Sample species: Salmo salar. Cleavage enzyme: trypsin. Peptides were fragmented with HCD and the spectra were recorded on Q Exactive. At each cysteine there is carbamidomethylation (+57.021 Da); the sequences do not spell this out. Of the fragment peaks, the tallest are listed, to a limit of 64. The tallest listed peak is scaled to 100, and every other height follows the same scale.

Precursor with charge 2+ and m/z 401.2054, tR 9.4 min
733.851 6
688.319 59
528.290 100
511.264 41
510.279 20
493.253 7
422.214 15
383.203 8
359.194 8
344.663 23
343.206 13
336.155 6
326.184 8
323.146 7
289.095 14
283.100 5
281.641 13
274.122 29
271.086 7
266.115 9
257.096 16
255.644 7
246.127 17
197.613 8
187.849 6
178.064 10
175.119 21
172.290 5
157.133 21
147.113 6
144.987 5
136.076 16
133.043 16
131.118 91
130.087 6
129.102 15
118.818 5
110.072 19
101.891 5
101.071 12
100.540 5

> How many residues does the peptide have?
Residues: 7.

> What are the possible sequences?
LCQGPAR
Reliability: 95%

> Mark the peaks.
{"101.07": "imm Q", "133.04": "imm C(cam)", "175.12": "y1", "246.13": "a2", "274.12": "b2", "289.10": "internal-CQ", "326.18": "y3-NH3", "343.21": "y3", "344.66": "y6++", "383.20": "y4-NH3", "511.26": "y5-NH3", "528.29": "y5", "688.32": "y6"}

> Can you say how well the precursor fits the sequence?
That is an error of -0.1 ppm, since the calculated m/z is 401.2054.

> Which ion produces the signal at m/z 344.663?
The m/z 344.663 peak is y6++, meaning the last 6 residues (CQGPAR), charge 2+.

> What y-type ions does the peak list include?
y1, y3, y5 and y6.

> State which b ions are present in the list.
b2.